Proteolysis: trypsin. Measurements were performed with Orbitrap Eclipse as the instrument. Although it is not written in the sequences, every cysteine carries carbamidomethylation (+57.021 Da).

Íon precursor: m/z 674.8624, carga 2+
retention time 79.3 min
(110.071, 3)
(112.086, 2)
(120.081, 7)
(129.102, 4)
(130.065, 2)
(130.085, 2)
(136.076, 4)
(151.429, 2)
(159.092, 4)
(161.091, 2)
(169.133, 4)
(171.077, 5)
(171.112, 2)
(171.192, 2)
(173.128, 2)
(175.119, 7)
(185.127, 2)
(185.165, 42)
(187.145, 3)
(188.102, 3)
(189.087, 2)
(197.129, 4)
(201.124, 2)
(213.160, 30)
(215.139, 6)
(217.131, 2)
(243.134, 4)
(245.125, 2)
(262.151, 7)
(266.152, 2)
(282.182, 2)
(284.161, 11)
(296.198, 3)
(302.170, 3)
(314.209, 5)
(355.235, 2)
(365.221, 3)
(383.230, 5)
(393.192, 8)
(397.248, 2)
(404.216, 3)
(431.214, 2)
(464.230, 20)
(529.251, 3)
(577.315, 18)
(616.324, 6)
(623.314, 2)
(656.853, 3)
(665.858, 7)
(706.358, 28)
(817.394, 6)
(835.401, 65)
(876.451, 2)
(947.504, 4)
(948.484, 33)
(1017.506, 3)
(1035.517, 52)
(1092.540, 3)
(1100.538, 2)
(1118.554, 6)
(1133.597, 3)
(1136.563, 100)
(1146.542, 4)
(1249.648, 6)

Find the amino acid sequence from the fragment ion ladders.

A neutral mass of 1347.710 Da follows from the precursor at m/z 674.8624 with charge 2+.

y ladder, read from the C-terminal end, beginning with water plus a proton (19.018):
y1 175.119: +156.101 = R
y2 262.151: +87.032 = S
y3 393.192: +131.041 = M
y4 464.230: +71.038 = A
y5 577.315: +113.085 = L/I
y6 706.358: +129.043 = E
y7 835.401: +129.043 = E
y8 948.484: +113.083 = L/I
y9 1035.517: +87.033 = S
y10 1136.563: +101.046 = T
y11 1249.648: +113.085 = L/I
Intact peptide (MH+) less the final y ion: 99.07 = V

Start at 1.007 (a proton) and follow the b series from the N-terminus:
b2 213.160: +212.153 = a gap that could be L/I + V
b3 314.209: +101.049 = T

With a calculated mass of 1347.707 Da, VLTSLEELAMSR is the matched peptide. The steps do not tell L from I, so the letters chosen there are not shown by the ladders.

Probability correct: 0.99
Marked peaks: 1136.56 y10; 835.40 y7; 1035.52 y9; 185.17 a2; 948.48 y8; 213.16 b2; 706.36 y6; 464.23 y4; 577.32 y5; 393.19 y3; 262.15 y2; 175.12 y1; 665.86 precursor-H2O(2+); 1118.55 y10-H2O; 1249.65 y11; 817.39 y7-H2O; 616.32 y11-H2O(2+); 314.21 b3; 383.23 b4-H2O; 171.08 int TS-H2O; 243.13 int LE; 1017.51 y9-H2O; 296.20 b3-H2O; 189.09 int TS; 431.21 int TSLE; 201.12 int SL; 161.09 int TS-CO; 245.13 y2-NH3; 173.13 int SL-CO; 185.13 int LA; 112.09 immonium R-NH3
Probably mixed in: LTSVAMLVEAADK [z=2] - 215.14 b2; 302.17 b3; 404.22 y4; 876.45 y8; 1133.60 y11